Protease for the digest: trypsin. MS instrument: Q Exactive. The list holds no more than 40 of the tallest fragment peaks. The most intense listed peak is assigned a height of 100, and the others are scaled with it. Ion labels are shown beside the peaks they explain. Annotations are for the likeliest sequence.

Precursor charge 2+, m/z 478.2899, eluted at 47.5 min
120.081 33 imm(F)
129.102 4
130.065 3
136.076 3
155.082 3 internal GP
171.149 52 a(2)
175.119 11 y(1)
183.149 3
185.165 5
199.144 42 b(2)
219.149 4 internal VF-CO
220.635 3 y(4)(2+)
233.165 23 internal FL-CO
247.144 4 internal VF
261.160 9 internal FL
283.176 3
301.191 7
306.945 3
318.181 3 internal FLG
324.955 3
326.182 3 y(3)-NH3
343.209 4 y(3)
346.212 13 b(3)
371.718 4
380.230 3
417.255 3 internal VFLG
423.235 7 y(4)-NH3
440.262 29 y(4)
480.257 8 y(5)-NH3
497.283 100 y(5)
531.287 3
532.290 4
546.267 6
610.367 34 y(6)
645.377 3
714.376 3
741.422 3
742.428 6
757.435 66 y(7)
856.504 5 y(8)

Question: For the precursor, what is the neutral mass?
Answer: Mass (neutral) 954.565 Da, computed as (m/z − 1.00728) × 2.

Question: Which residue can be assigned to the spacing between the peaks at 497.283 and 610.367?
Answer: Here the gap is 113.084, a match for leucine or isoleucine (L/I) with its residue mass of 113.084.

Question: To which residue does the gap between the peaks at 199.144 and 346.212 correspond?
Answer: gap=147.068; residue=phenylalanine (F); residue mass=147.068

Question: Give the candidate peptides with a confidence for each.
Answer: VVFLGPPAR
Assignment confidence: very high

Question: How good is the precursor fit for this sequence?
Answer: The m/z calculates to 478.2898, so the error is +0.2 ppm.